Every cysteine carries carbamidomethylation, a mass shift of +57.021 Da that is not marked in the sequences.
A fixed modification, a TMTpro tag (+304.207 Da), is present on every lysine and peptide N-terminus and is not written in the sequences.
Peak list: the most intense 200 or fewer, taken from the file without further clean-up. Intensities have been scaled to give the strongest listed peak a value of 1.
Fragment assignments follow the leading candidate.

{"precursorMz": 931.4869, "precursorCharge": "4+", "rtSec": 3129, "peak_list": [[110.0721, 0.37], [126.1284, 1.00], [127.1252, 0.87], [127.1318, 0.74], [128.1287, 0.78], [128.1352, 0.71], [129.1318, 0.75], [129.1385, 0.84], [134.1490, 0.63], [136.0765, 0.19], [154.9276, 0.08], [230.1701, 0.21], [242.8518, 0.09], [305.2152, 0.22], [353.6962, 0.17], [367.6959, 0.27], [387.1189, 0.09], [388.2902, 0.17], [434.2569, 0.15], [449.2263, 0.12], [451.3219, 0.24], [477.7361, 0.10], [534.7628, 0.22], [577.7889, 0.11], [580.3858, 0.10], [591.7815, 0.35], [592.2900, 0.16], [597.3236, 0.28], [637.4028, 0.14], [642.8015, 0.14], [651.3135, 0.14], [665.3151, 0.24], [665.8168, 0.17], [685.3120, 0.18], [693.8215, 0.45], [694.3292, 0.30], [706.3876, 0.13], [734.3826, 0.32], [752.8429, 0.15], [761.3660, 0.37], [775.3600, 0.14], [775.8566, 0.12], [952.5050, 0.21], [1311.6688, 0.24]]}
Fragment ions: 126.1284 (reporter) | 127.1252 (reporter) | 129.1385 (reporter) | 128.1287 (reporter) | 129.1318 (reporter) | 127.1318 (reporter) | 128.1352 (reporter) | 134.1490 (reporter) | 693.8215 (b9++) | 110.0721 (H immonium) | 591.7815 (b7++) | 734.3826 (b3) | 694.3292 (b9++ iso1) | 597.3236 (b2) | 367.6959 (b3++) | 451.3219 (y1) | 665.3151 (b8++) | 1311.6688 (y8) | 534.7628 (b6++) | 305.2152 (whole tag) | 952.5050 (y5) | 136.0765 (Y immonium) | 685.3120 (b9-NH3++) | 665.8168 (b8++ iso1) | 434.2569 (b1) | 775.3600 (b10++) | 637.4028 (y2) | 706.3876 (a3) | 775.8566 (b10++ iso1) | 449.2263 (b4++) | 477.7361 (b5++)
Top hit: EYHYGNNFGYIVAFKPFDGEEWK
Chance of being right: 99%
Next best: none found
Elemental formula: C159[13C]21H251N33[15N]6O46
Share of listed intensity explained: 85%
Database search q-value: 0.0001
Protein: Contactin-1 (Cntn1, P12960)
Species: Mus musculus
Precursor neutral mass: 3721.918 Da

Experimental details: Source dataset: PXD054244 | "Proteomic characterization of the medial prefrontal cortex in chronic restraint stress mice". The sample originates from Mus musculus. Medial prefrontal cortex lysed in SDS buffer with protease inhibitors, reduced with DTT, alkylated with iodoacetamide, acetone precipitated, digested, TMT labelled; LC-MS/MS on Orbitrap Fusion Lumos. Recorded for this sample: material: medial prefrontal cortex. Protease for the digest: trypsin. The instrument was Orbitrap Fusion Lumos.